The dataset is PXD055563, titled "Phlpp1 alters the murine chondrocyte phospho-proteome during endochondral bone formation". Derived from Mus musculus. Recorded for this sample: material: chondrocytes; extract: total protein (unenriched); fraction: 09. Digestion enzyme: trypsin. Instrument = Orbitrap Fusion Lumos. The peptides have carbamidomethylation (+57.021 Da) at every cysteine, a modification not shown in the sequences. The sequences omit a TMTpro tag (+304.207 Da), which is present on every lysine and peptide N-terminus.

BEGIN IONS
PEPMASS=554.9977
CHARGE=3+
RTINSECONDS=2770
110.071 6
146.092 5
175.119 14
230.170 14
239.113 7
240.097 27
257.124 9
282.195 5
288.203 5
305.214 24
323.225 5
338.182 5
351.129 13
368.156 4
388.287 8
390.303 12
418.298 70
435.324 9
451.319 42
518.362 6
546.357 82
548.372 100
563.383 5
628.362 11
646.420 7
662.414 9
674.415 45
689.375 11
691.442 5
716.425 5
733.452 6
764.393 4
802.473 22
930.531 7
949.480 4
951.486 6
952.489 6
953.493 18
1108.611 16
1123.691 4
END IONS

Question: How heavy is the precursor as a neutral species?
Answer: 1661.971 Da, obtained as 3 × (m/z − 1.00728).

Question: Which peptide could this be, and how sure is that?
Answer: LQQQQANPK (prob. 0.99)

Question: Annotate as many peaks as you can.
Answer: 548.37 y2, 546.36 b2, 418.30 b1, 674.42 b3, 451.32 y1, 305.21 intact tag, 802.47 b4, 390.30 a1, 662.41 y3, 257.12 int. QQ, 930.53 b5, 646.42 a3, 733.45 y4, 518.36 a2, 716.43 y4-NH3

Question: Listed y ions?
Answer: y1, y2, y3 and y4.